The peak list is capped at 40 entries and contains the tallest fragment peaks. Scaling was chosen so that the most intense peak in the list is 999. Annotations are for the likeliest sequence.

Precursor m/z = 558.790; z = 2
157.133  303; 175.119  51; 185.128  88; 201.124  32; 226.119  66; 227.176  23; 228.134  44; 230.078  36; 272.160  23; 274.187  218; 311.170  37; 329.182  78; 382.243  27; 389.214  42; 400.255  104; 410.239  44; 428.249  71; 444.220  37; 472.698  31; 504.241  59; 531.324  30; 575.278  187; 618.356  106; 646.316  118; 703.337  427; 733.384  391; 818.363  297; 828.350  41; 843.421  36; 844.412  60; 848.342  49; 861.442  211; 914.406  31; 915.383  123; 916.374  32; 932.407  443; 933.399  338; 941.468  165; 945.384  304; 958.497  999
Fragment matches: [(175.119, "y1"), (274.187, "y2"), (531.324, "y5"), (618.356, "y6"), (733.384, "y7"), (861.442, "y8"), (958.497, "y9"), (844.412, "y8-NH3"), (941.468, "y9-NH3"), (228.134, "a3")]
Interpretation: SAPQDSGLSVR (prob. 90%)
PTMs: none
Chemical formula: C45H77N15O18
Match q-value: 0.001
Protein: Isoleucine--tRNA ligase (ileS, A0A0V8RRC0)
Residues: 919-929
Taxon: Schaalia odontolytica
Termini: one end was not made by the enzyme
Stretches of unproven order: S1-A2, G7-S9

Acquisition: The sample material stems from Schaalia odontolytica. Sample details: material: cell wall; medium: brain heart infusion (BHI) broth; time: 24 h growth; extract: mutanolysin-released cell wall proteins. The protease here was trypsin. Measured on Orbitrap Fusion.